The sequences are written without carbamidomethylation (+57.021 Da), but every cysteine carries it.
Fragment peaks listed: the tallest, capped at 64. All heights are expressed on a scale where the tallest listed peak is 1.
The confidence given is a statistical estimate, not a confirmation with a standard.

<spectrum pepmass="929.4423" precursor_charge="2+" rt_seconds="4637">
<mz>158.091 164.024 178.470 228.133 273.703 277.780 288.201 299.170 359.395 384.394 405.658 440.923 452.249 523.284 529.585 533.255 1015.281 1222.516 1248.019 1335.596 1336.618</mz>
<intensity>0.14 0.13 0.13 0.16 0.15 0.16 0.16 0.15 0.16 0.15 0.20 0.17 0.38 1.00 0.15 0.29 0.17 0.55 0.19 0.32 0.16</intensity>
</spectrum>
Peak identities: y4 533.255, y10 1222.516, y11 +I 1335.596, b4 452.249, b5 +A 523.284, IN internal 228.133, INA internal 299.170
Candidate peptides:
1. (pyro)-QIINAIDNMTDIEQEK [90%]
Modifications: cyclisation to pyroglutamate on the N-terminus
Formula: C78H128N20O30S
Precursor error: -6.7 ppm
Matched intensity: 56%
Bond coverage: 4 of 15
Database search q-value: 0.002
Stretches of unproven order: Q1-N4, D7-I12, E13-K16

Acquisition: The digest was prepared with trypsin. Fragmentation by HCD; spectra measured on Orbitrap Fusion Lumos.